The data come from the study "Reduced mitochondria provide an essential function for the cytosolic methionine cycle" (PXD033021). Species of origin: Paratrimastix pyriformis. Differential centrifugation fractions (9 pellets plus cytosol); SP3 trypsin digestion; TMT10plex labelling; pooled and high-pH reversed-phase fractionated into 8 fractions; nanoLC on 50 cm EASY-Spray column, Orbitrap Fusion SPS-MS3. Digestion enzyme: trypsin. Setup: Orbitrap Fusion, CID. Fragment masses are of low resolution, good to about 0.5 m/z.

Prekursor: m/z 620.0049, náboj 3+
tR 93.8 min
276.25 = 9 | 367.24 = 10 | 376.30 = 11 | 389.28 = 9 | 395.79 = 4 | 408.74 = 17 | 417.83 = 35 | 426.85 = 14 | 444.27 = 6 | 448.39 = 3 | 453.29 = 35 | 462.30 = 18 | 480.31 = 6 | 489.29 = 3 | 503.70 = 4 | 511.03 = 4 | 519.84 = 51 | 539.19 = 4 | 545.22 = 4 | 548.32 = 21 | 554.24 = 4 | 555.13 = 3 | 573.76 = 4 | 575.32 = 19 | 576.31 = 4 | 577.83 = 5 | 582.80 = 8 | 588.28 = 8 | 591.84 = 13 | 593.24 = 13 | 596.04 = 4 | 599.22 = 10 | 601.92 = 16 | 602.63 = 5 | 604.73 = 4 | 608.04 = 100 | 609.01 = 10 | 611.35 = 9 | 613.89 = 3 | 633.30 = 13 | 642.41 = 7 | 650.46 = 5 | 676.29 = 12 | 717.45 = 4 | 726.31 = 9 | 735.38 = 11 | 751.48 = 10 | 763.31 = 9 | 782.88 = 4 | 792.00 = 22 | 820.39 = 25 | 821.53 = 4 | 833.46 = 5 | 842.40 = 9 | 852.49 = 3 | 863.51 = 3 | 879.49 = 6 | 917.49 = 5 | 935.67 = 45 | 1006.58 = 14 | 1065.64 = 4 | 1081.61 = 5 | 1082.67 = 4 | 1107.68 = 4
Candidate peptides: {"(tmt)-HLLGTTADGSTWLTR": "99%"}
PTMs: a TMT 6/10/11-plex tag on the N-terminus
Molecular formula: C79[13C]4H133N22[15N]O25
Calculated mass: 1856.9948 Da
Intensity explained: 59%
Bond coverage: 14 of 14
Protein's organism: Paratrimastix pyriformis
Peak assignments:
ion	m/z
y2	276.25
y3	389.28
y4	575.32
y5	676.29
y6	763.31
y7	820.39
y8	935.67
y9	1006.58
y9++	503.70
y10	1107.68
y10++	554.24
y11++	604.73
b1	367.24
b2	480.31
b3	593.24
b4	650.46
b5	751.48
b5++	376.30
b6	852.49
b6++	426.85
b8++	519.84
b9++	548.32
b10++	591.84
b11++	642.41
b12++	735.38
b13++	792.00
b14++	842.40
b7-H2O++	453.29
b12-H2O++	726.31
b7++ or b2-H2O	462.30
y12++ or b11-H2O++	633.30
y4 isotope	576.31
y7 isotope	821.53